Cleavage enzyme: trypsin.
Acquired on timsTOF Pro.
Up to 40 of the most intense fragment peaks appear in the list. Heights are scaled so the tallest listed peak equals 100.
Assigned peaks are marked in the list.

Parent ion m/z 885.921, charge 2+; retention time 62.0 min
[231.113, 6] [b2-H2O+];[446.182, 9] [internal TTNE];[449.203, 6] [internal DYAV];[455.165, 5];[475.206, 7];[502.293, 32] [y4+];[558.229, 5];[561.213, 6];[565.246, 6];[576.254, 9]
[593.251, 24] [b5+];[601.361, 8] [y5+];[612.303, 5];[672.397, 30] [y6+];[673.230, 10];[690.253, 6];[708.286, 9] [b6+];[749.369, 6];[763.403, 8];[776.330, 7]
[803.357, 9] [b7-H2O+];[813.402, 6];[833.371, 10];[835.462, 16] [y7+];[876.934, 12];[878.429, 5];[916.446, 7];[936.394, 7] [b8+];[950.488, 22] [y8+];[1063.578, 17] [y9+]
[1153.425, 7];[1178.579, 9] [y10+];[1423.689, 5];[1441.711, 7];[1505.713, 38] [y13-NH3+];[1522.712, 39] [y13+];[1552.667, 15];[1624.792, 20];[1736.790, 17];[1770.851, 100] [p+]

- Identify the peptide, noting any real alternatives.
  FTTNEDIDYAVNQIK
Certainty: 99%
Also possible: none found

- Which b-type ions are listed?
  b5, b6 and b8.